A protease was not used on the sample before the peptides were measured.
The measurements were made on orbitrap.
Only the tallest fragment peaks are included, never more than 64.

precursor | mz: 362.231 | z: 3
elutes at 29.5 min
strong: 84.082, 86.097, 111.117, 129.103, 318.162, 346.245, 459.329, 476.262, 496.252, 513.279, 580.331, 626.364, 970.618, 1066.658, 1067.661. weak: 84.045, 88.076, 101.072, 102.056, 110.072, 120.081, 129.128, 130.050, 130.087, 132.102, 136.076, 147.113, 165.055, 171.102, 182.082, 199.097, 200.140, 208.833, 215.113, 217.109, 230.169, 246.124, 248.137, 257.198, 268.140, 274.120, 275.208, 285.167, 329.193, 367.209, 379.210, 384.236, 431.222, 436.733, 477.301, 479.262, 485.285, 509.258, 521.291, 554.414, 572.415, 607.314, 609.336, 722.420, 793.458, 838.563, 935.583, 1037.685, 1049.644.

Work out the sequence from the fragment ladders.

From precursor m/z 362.231 and charge 3+, the neutral mass comes to 1083.671 Da.

y series, read from the C-terminus, beginning at water plus a proton (19.018):
y1 147.113: +128.095 = K
y2 275.208: +128.095 = K
y3 346.245: +71.037 = A
y4 459.329: +113.084 = L/I
y5 572.415: +113.086 = L/I
Last y ion to MH+: 512.26 = an unresolved gap

b series, N-terminal end first, starting from the mass of a proton (1.007):
b2 285.167: +284.160 = possibly Q + R
b3 384.236: +99.069 = V
b4 513.279: +129.043 = E
b5 626.364: +113.085 = L/I

From these steps alone: {284.160}VELLAKK. I and L are not distinguished.

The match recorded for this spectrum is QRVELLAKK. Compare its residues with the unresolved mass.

QR weighs 284.160, for the gap of 284.160.
Peptide mass: 1083.676 Da (calculated).

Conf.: 99%
Fragment ions:
84.045	imm E-H2O
84.082	imm K-NH3
86.097	imm L/I
101.072	a1
102.056	imm E
129.103	y1-H2O
130.087	y1-NH3
147.113	y1
200.140	internal AK
230.169	y4++
248.137	b4-H2O++
257.198	y2-H2O
268.140	b2-NH3
275.208	y2
285.167	b2
346.245	y3
367.209	b3-NH3
384.236	b3
459.329	y4
485.285	a4
496.252	b4-NH3
513.279	b4
572.415	y5
609.336	b5-NH3
626.364	b5
722.420	b6-NH3
793.458	b7-NH3